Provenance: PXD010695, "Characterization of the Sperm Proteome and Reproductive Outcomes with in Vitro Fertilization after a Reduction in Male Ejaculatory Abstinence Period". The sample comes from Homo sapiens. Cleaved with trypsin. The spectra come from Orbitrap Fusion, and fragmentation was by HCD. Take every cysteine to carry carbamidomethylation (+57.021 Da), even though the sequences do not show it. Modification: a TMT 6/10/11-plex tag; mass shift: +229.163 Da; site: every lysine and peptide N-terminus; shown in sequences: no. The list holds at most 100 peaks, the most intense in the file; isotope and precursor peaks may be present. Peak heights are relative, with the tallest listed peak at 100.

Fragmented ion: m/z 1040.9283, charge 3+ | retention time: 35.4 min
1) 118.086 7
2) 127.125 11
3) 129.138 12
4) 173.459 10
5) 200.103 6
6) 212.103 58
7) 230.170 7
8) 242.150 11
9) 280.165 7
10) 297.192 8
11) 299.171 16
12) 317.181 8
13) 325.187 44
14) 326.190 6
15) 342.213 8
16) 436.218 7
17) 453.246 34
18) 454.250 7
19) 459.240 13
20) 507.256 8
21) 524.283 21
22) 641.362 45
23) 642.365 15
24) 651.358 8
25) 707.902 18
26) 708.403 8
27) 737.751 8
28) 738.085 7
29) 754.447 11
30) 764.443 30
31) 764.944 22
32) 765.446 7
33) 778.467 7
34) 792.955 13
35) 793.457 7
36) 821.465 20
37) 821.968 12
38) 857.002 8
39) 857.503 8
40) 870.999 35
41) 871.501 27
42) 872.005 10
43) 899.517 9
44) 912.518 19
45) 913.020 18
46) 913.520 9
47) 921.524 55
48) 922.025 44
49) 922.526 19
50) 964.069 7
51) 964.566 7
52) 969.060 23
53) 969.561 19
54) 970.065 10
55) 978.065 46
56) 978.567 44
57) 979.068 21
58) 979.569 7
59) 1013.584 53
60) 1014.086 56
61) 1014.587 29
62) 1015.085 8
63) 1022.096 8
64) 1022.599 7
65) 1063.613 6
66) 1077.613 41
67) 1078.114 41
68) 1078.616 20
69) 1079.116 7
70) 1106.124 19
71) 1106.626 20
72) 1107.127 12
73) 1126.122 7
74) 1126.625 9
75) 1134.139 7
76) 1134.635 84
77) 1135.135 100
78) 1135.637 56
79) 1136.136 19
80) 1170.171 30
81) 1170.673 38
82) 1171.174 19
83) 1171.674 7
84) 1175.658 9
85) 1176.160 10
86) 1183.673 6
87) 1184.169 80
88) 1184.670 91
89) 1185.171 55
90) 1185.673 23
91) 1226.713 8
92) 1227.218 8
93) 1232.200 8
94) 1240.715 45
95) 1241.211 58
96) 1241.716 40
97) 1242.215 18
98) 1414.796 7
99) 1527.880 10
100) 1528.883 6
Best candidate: NDEELNKLLGGVTIAQGGVLPNIQAV
Conf.: 99%
Modifications: only the fixed ones | Calculated monoisotopic mass: 3119.7596 Da | Precursor error: +1.1 ppm | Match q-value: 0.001 | Measured neutral mass: 3119.763 Da | Cleavage: one end was not made by the enzyme | Stretches of unproven order: N1-D2, E3-K7, P21-I23, Q24-A25
Explained peaks:
118.086 → y1
127.125 → tag reporter
129.138 → tag reporter
200.103 → internal-AQ
212.103 → internal-PN
230.170 → whole tag
242.150 → internal-IQ
299.171 → y3-H2O
317.181 → y3
325.187 → internal-LPN
326.190 → internal-LPN isotope
453.246 → internal-PNIQ
454.250 → internal-PNIQ isotope
459.240 → b2
524.283 → internal-PNIQA
641.362 → y6
642.365 → y6 isotope
651.358 → b7²⁺
707.902 → b8²⁺
708.403 → b8²⁺ isotope
754.447 → y7
764.443 → b9²⁺
764.944 → b9²⁺ isotope
765.446 → b9²⁺ 2nd isotope
792.955 → b10²⁺
793.457 → b10²⁺ isotope
821.465 → b11²⁺
821.968 → b11²⁺ isotope
870.999 → b12²⁺
871.501 → b12²⁺ isotope
872.005 → b12²⁺ 2nd isotope
912.518 → b13-H2O²⁺
913.020 → b13-H2O²⁺ isotope
913.520 → b13-H2O²⁺ 2nd isotope
921.524 → b13²⁺
922.025 → b13²⁺ isotope
922.526 → b13²⁺ 2nd isotope
969.060 → b14-H2O²⁺
969.561 → b14-H2O²⁺ isotope
970.065 → b14-H2O²⁺ 2nd isotope
978.065 → b14²⁺
978.567 → b14²⁺ isotope
979.068 → b14²⁺ 2nd isotope
979.569 → b14²⁺ 3rd isotope
1013.584 → b15²⁺
1014.086 → b15²⁺ isotope
1014.587 → b15²⁺ 2nd isotope
1015.085 → b15²⁺ 3rd isotope
1077.613 → b16²⁺
1078.114 → b16²⁺ isotope
1078.616 → b16²⁺ 2nd isotope
1079.116 → b16²⁺ 3rd isotope
1106.124 → b17²⁺
1106.626 → b17²⁺ isotope
1107.127 → b17²⁺ 2nd isotope
1126.122 → b18-NH3²⁺
1126.625 → b18-NH3²⁺ isotope
1134.635 → b18²⁺
1135.135 → b18²⁺ isotope
1135.637 → b18²⁺ 2nd isotope
1136.136 → b18²⁺ 3rd isotope
1175.658 → b19-NH3²⁺
1176.160 → b19-NH3²⁺ isotope
1184.169 → b19²⁺
1184.670 → b19²⁺ isotope
1185.171 → b19²⁺ 2nd isotope
1185.673 → b19²⁺ 3rd isotope
1232.200 → b20-NH3²⁺
1240.715 → b20²⁺
1241.211 → b20²⁺ isotope
1241.716 → b20²⁺ 2nd isotope
1242.215 → b20²⁺ 3rd isotope
1414.796 → b8
1527.880 → b9
1528.883 → b9 isotope